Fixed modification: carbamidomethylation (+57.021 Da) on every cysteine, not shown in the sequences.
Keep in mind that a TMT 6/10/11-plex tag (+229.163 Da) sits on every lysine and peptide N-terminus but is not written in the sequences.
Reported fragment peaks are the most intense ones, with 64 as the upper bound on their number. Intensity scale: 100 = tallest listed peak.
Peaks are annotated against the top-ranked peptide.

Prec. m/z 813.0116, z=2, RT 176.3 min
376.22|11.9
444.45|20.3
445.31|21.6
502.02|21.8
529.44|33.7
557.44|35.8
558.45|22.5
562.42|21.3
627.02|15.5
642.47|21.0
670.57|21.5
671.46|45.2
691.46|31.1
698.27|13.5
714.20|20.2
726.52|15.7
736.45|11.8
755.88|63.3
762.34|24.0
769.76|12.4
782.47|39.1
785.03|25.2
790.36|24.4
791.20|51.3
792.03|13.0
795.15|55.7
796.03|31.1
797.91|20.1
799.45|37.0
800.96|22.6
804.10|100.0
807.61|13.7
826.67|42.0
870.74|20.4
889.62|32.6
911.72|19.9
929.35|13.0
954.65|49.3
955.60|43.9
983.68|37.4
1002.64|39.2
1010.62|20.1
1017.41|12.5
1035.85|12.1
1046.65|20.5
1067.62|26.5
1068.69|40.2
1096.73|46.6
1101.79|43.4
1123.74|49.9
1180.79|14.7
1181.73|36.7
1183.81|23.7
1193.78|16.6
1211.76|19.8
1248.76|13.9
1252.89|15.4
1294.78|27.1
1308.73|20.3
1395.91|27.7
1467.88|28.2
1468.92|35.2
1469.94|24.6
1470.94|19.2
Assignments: 642.47 -> y6; 826.67 -> y8; 955.60 -> y9; 1068.69 -> y10; 1181.73 -> y11; 1294.78 -> y12; 444.45 -> b2; 557.44 -> b3; 670.57 -> b4; 799.45 -> b5; 870.74 -> b6; 983.68 -> b7; 1096.73 -> b8; 1183.81 -> b9; 1252.89 -> a10; 529.44 -> a3 or y5; 804.10 -> p-H2O^2
Top hit: TLLLEALISPGLR
Match confidence: almost certain, 99%
Not ruled out: -
Modifications: only the fixed ones; Chemical formula: C72[13C]4H134N17[15N]O20; Error: -2.5 ppm; Intensity explained: 33%; Species: Mus musculus

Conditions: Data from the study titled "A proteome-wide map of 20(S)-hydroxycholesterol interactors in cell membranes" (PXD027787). In terms of species, the sample is from Mus musculus. The sample: strain: NIH3T3; material: cell lysate; extract: biotinylated 20(S)-hydroxycholesterol probe pulldown; method: TMT6plex labelling, real-time search. Proteolysis was carried out with trypsin. Fragment ions were generated by CID. Fragment m/z values are accurate only to about 0.5.